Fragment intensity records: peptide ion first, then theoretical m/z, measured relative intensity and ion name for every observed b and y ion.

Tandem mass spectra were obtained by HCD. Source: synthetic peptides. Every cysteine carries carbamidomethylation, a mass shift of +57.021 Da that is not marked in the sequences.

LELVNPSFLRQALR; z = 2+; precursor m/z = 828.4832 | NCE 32
175.119: 51 (y1)
243.134: 61 (b2)
288.203: 2 (y2)
356.218: 54 (b3)
359.240: 2 (y3)
455.286: 11 (b4)
487.299: 10 (y4)
544.322: 28 (y9++)
569.329: 5 (b5)
601.344: 20 (y10++)
650.878: 12 (y11++)
707.420: 100 (y12++)
771.941: 11 (y13++)
990.584: 2 (y8)
1087.637: 18 (y9)
1169.668: 6 (b10)
1201.680: 11 (y10)
1481.848: 18 (b13)

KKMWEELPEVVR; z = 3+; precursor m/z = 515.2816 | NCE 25
129.102: 16 (b2++)
175.119: 10 (y1)
300.179: 86 (y5++)
356.721: 7 (y6++)
373.256: 6 (y3)
416.705: 6 (b6++)
473.247: 53 (b7++)
502.298: 10 (y4)
521.773: 5 (b8++)
586.294: 3 (b9++)
599.351: 100 (y5)
685.363: 10 (b11++)
703.360: 5 (b5)
712.435: 6 (y6)
832.402: 12 (b6)
841.478: 3 (y7)
945.486: 24 (b7)

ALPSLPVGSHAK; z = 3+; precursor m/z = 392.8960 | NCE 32
147.113: 100 (y1)
185.128: 15 (b2)
218.150: 6 (y2)
348.195: 20 (y7++)
355.209: 11 (y3)
442.241: 4 (y4)
496.780: 2 (y10++)
499.262: 36 (y5)
598.331: 11 (y6)
695.383: 55 (y7)
808.468: 7 (y8)
895.500: 9 (y9)

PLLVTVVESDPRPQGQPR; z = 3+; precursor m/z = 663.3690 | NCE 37
175.119: 3 (y1)
211.144: 18 (b2)
272.172: 2 (y2)
324.228: 8 (b3)
341.685: 1 (y6++)
400.230: 1 (y3)
419.736: 1 (y7++)
423.297: 2 (b4)
457.252: 1 (y4)
468.262: 100 (y8++)
524.344: 1 (b5)
569.292: 1 (y10++)
623.413: 1 (b6)
633.813: 1 (y11++)
682.363: 8 (y6)
683.347: 4 (y12++)
732.881: 2 (y13++)
783.405: 6 (y14++)
832.939: 4 (y15++)
889.481: 4 (y16++)
935.517: 2 (y8)
946.023: 1 (y17++)

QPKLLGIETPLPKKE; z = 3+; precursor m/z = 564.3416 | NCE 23
148.060: 60 (y1)
251.155: 4 (y4++)
276.155: 10 (y2)
356.224: 80 (y6++)
404.250: 2 (y3)
406.747: 59 (y7++)
440.269: 5 (b8++)
471.269: 14 (y8++)
490.792: 25 (b9++)
501.303: 38 (y4)
539.319: 6 (b10++)
556.322: 11 (y10++)
595.861: 4 (b11++)
614.387: 6 (y5)
711.440: 100 (y6)
733.453: 33 (y13++)
781.979: 4 (y14++)
812.488: 16 (y7)
879.530: 7 (b8)
941.530: 6 (y8)

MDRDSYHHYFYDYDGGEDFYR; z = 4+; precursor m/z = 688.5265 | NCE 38
175.119: 54 (y1)
243.129: 9 (y3++)
338.182: 45 (y2)
403.176: 4 (b3)
453.182: 13 (b7++)
485.251: 78 (y3)
518.203: 9 (b4)
521.712: 96 (b8++)
544.218: 5 (b12+++)
600.278: 100 (y4)
603.243: 62 (b9++)
605.235: 4 (b5)
676.777: 39 (b10++)
729.320: 25 (y5)
758.309: 10 (b11++)
768.298: 17 (b6)
786.342: 24 (y6)
815.823: 52 (b12++)
843.363: 57 (y7)
905.357: 99 (b7)
958.390: 24 (y8)
1042.416: 16 (b8)

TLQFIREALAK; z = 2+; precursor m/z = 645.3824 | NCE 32
147.113: 100 (y1)
215.139: 49 (b2)
218.150: 83 (y2)
331.234: 17 (y3)
343.198: 23 (b3)
402.271: 14 (y4)
444.751: 16 (b7++)
480.269: 21 (b8++)
490.266: 9 (b4)
531.314: 3 (y5)
536.811: 4 (b9++)
538.317: 74 (y9++)
594.859: 30 (y10++)
687.415: 26 (y6)
759.451: 9 (b6)
800.499: 29 (y7)
888.494: 22 (b7)
947.567: 89 (y8)
959.531: 60 (b8)
1072.615: 86 (b9)
1075.626: 87 (y9)
1143.652: 79 (b10)

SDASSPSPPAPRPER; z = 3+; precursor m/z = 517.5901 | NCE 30
175.119: 4 (y1)
203.066: 19 (b2)
274.103: 12 (b3)
361.135: 4 (b4)
411.733: 1 (y7++)
448.167: 2 (b5)
460.259: 13 (y8++)
503.775: 7 (y9++)
552.301: 100 (y10++)
595.817: 45 (y11++)
624.304: 3 (b13++)
639.333: 46 (y12++)
674.852: 25 (y13++)
732.365: 2 (y14++)

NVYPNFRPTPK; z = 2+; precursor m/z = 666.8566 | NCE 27
147.113: 1 (y1)
214.119: 50 (b2)
244.166: 7 (y2)
377.182: 24 (b3)
442.266: 2 (y4)
478.769: 26 (y8++)
560.301: 64 (y9++)
598.367: 2 (y5)
609.835: 4 (y10++)
745.436: 2 (y6)
859.478: 4 (y7)
891.447: 3 (b7)
956.531: 100 (y8)
1089.548: 7 (b9)
1119.595: 33 (y9)